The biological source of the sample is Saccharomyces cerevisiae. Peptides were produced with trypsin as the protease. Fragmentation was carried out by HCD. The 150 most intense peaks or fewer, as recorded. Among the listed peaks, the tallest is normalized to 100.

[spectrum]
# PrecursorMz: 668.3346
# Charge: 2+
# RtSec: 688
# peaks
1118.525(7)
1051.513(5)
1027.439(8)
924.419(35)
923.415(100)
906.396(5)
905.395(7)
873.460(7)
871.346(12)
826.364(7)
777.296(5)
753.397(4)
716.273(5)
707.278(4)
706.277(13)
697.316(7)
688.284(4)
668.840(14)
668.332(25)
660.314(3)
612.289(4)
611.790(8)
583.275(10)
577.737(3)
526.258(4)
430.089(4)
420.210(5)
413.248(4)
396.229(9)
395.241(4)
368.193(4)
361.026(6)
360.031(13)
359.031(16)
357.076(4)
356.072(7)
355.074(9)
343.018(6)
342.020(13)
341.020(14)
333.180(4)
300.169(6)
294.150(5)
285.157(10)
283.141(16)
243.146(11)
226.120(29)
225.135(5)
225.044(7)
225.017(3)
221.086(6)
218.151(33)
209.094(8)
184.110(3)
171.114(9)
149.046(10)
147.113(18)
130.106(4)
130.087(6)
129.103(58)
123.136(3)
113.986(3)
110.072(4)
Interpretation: LGNKPENYSDAK 99%
Modified residues: none; Theoretical neutral mass: 1334.6466 Da; Backbone bonds with an ion: 11 of 11; Protein match: D-lactate dehydrogenase [cytochrome] 1, mitochondrial (DLD1, P32891); Protein's organism: Saccharomyces cerevisiae; Measured neutral mass: 1334.655 Da; Cleavage: one end was not made by the enzyme; Residues whose order the peaks leave open: none
Peak identities: 147.113 y1; 218.151 y2; 333.180 y3; 420.210 y4; 583.275 y5; 697.316 y6; 826.364 y7; 923.415 y8; 1051.513 y9; 526.258 y9 2+; 611.790 y11 2+; 171.114 b2; 285.157 b3; 413.248 b4; 753.397 b7; 1118.525 b10; 129.103 y1-H2O; 130.087 y1-NH3; 905.395 y8-H2O; 395.241 b4-H2O; 396.229 b4-NH3; 368.193 b7-H2O 2+; 668.332 parent 2+; 243.146 internal-NK; 300.169 internal-GNK; 130.106 y1-H2O iso1; 612.289 y11 2+ iso1; 668.840 parent 2+ iso1; 906.396 y8-H2O iso1; 924.419 y8 iso1